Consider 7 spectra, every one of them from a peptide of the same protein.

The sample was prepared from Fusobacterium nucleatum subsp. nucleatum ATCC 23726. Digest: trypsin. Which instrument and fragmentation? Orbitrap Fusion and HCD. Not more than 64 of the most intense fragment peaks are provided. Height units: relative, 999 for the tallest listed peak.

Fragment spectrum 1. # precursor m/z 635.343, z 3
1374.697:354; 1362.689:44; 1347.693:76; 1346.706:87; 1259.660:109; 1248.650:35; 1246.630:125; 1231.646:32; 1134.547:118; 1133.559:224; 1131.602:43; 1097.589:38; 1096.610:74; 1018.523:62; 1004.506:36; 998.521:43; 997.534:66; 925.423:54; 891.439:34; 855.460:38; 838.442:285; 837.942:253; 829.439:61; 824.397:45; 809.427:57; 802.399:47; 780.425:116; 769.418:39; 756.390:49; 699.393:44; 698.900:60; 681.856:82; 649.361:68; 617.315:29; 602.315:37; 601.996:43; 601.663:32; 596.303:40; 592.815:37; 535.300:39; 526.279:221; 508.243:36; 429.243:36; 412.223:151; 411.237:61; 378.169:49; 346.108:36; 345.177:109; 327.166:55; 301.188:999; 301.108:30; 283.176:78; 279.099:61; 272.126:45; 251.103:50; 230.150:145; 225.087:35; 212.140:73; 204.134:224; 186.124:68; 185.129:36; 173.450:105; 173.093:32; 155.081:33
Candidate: TKDYVIDREIEIQPGK 0.99
Assignments: 155.08: PG internal; 173.09: b3^2; 186.12: y2-H2O; 204.13: y2; 212.14: b2-H2O; 230.15: b2; 251.10: DY-CO internal; 279.10: DY internal; 283.18: y3-H2O; 301.19: y3; 327.17: b3-H2O; 345.18: b3; 378.17: DYV internal; 411.24: y4-H2O; 412.22: y4-NH3; 429.24: y4; 508.24: b4; 535.30: y9^2; 592.82: y10^2; 601.66: y15^3; 602.00: y15^3 M+1; 649.36: y11^2; 681.86: b11^2; 698.90: y12^2; 780.43: y13^2; 829.44: y14-NH3^2; 837.94: y14^2; 838.44: y14^2 M+1; 1362.69: b11

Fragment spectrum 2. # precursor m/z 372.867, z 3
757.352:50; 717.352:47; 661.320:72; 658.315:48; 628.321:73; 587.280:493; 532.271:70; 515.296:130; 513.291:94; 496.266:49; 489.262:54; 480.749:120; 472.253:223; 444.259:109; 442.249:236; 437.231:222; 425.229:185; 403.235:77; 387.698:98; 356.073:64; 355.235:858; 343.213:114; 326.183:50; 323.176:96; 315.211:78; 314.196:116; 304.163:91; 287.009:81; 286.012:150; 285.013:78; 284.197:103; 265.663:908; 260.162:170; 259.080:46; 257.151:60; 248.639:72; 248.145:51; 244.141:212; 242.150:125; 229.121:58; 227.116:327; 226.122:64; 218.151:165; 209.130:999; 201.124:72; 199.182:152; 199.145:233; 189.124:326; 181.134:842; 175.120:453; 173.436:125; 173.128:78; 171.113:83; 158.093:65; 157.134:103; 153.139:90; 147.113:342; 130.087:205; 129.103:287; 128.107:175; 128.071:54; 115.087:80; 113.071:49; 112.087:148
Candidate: SRVEDAQRR 0.99
Assignments: 112.09: imm. R-NH3; 158.09: y1-NH3; 175.12: y1; 227.12: b2-NH3; 244.14: b2; 257.15: y4-NH3^2; 265.66: y4^2; 314.20: y2-NH3; 323.18: y5^2; 326.18: b3-NH3; 343.21: b3; 387.70: y6^2; 437.23: y7^2; 442.25: y3-NH3; 444.26: a4; 472.25: b4; 513.29: y4-NH3; 587.28: b5; 628.32: y5-NH3; 658.32: b6

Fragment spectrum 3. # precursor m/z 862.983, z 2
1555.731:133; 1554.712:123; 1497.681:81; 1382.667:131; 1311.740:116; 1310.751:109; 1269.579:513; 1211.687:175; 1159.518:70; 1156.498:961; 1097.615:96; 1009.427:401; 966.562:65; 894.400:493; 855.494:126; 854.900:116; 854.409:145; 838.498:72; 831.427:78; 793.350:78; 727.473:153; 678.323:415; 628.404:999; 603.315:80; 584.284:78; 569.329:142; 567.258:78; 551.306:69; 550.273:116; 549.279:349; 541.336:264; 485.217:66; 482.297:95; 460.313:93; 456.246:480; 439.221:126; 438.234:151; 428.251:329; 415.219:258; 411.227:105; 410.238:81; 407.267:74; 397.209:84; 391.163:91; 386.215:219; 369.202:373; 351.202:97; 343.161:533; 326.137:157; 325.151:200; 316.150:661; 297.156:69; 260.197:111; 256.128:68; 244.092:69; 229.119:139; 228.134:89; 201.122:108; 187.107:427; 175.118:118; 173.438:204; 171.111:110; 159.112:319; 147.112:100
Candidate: SVEVVNNQQVPASLIK 0.99
Assignments: 147.11: y1; 159.11: a2; 187.11: b2; 256.13: PAS internal; 260.20: y2; 316.15: b3; 397.21: b4-H2O; 415.22: b4; 460.31: y4; 482.30: PASLI internal; 628.40: y6; 727.47: y7; 838.50: y8-NH3; 966.56: y9-NH3; 1211.69: y11; 1310.75: y12

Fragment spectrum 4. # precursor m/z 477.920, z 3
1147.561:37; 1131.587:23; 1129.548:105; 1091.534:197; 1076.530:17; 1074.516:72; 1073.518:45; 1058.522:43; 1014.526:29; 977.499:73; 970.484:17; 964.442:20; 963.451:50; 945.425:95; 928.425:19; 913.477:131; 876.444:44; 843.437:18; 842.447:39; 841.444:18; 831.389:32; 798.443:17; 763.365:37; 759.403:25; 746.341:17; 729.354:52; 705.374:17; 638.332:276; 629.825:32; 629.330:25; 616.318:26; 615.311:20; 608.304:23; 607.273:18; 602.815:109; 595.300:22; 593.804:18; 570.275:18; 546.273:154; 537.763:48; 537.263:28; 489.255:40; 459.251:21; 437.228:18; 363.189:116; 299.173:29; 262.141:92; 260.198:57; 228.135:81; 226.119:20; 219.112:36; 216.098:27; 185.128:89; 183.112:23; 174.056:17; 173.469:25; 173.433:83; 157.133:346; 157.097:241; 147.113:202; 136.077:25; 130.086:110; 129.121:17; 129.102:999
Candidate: GVAINTLREDTDK 0.99
Assignments: 129.10: a2; 130.09: y1-NH3; 147.11: y1; 157.10: b2; 157.13: AI-CO internal; 185.13: AI internal; 216.10: NT internal; 228.14: b3; 262.14: y2; 299.17: AIN internal; 363.19: y3; 489.26: y8^2; 537.26: y9-H2O^2; 537.76: y9-NH3^2; 546.27: y9^2; 593.80: y10-H2O^2; 602.82: y10^2; 629.33: y11-H2O^2; 629.83: y11-NH3^2; 638.33: y11^2; 746.34: y6-NH3; 763.37: y6; 876.44: y7; 977.50: y8; 1073.52: y9-H2O; 1074.52: y9-NH3; 1091.53: y9

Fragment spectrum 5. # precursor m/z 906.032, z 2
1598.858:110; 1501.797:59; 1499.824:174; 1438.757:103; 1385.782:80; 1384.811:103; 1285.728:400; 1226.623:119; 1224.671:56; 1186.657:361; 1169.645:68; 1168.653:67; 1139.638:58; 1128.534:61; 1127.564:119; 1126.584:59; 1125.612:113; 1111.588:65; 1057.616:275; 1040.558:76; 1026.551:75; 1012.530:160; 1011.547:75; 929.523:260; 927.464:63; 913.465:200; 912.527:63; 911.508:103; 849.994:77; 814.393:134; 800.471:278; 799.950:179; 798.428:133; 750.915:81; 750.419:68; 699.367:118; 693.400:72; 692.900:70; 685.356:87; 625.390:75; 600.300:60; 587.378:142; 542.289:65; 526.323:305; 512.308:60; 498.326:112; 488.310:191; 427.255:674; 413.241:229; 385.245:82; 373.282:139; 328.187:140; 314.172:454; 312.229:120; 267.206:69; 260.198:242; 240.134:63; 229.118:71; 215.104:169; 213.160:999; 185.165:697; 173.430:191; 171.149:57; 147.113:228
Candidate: IVVDVVEKENVVDLLK 0.99
Assignments: 147.11: y1; 185.17: a2; 213.16: b2; 215.10: VD internal; 229.12: VE internal; 260.20: y2; 312.23: b3; 314.17: VVD internal; 328.19: VVE internal; 373.28: y3; 413.24: VVDV internal; 427.26: b4; 488.31: y4; 498.33: a5; 526.32: b5; 587.38: y5; 625.39: b6; 692.90: y12^2; 693.40: y12^2 M+1; 750.42: y13^2; 750.92: y13^2 M+1; 799.95: y14^2; 911.51: y8-H2O; 929.52: y8; 1057.62: y9; 1125.61: b10; 1168.65: y10-H2O; 1169.65: y10-NH3; 1186.66: y10; 1224.67: b11; 1285.73: y11; 1384.81: y12; 1438.76: b13; 1499.82: y13

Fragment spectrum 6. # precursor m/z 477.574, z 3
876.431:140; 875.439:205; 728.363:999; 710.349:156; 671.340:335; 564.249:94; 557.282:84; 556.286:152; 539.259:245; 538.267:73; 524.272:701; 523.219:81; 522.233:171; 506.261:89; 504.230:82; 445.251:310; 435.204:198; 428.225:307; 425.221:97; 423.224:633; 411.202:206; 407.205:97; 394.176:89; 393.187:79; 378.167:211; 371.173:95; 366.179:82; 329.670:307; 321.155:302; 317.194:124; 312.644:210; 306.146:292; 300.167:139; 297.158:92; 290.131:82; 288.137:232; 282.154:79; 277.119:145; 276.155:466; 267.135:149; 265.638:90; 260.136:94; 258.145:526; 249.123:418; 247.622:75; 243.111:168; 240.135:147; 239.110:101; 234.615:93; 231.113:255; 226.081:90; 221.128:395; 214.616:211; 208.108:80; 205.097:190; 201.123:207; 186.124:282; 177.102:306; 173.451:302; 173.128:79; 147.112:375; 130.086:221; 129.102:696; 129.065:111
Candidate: GKNQQFGFTFEK 0.99
Assignments: 129.10: y1-H2O; 130.09: y1-NH3; 147.11: y1; 177.10: FG-CO internal; 186.12: b2; 205.10: FG internal; 214.62: b4^2; 221.13: FT-CO internal; 231.11: FT-H2O internal; 243.11: NQ internal; 249.12: FT internal; 258.15: y2-H2O; 276.16: y2; 277.12: FE internal; 282.15: b3-H2O; 288.14: GFT-H2O internal; 300.17: b3; 306.15: GFT internal; 378.17: TFE internal; 411.20: b4-NH3; 423.22: y3; 428.23: b4; 506.26: y4-H2O; 524.27: y4; 539.26: b5-NH3; 556.29: b5; 671.34: y5; 710.35: y6-H2O; 728.36: y6; 875.44: y7

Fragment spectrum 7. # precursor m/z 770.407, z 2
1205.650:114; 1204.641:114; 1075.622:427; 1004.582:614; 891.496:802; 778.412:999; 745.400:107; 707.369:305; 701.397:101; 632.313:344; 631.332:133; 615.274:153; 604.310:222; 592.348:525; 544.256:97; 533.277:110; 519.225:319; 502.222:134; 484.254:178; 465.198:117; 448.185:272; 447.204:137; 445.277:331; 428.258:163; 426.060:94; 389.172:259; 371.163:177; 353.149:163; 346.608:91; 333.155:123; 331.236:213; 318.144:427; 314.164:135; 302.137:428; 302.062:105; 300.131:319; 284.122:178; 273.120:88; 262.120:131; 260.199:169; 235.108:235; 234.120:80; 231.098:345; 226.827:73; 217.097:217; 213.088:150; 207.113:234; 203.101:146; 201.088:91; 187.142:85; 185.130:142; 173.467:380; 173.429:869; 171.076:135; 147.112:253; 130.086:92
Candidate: FSTEALLADFNALK 0.99
Assignments: 130.09: y1-NH3; 147.11: y1; 185.13: AL internal; 201.09: EA internal; 207.11: a2; 213.09: TE-H2O internal; 217.10: b2-H2O; 231.10: TE internal; 235.11: b2; 260.20: y2; 262.12: FN internal; 302.14: TEA internal; 318.14: b3-H2O; 331.24: y3; 333.16: FNA internal; 428.26: y4-NH3; 445.28: y4; 448.19: ADFN internal; 465.20: b4; 592.35: y5; 707.37: y6; 778.41: y7; 891.50: y8; 1004.58: y9; 1075.62: y10; 1204.64: y11; 1205.65: y11 M+1

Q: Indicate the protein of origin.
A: Outer membrane protein, OMP85 family (HMPREF0397_1768, D5REY3).

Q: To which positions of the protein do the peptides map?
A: SVEVVNNQQVPASLIK (32-47), FSTEALLADFNALK (58-71), IVVDVVEKENVVDLLK (92-107), GVAINTLREDTDK (110-122), SRVEDAQRR (157-165), TKDYVIDREIEIQPGK (298-313), GKNQQFGFTFEK (389-400).

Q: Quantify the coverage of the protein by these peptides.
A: That is 96 of 702 residues, so 14%.